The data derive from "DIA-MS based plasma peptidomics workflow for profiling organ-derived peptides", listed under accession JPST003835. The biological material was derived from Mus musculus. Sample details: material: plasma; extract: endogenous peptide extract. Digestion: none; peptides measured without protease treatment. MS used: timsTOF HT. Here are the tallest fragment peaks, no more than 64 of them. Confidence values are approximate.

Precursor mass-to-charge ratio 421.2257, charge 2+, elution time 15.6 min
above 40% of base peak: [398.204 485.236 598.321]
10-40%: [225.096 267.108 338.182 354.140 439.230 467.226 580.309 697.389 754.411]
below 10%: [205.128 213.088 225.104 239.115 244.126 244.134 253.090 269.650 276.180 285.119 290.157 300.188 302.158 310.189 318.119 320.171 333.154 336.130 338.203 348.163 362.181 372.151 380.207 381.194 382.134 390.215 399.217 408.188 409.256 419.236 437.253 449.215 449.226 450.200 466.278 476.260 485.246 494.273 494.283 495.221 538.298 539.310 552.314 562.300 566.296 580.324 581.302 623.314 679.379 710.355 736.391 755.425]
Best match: SGVISHEL
Match probability: 99%
Runners-up: nothing close
Cleavages seen: 7 of 7
Source protein: Plectin (Plec, Q9QXS1)
Taxon: Mus musculus
Measured neutral mass: 840.437 Da
Order not shown by the fragments: none
Peak identities:
398.204: y3
485.236: y4
598.321: y5
697.389: y6
754.411: y7
244.126: b3
581.302: b6
710.355: b7
467.226: y4-H2O
580.309: y5-H2O
679.379: y6-H2O
225.096: internal SH
239.115: internal HE-CO
267.108: internal HE
320.171: internal ISH-H2O
336.130: internal SHE-H2O
338.182: internal ISH
354.140: internal SHE
437.253: internal VISH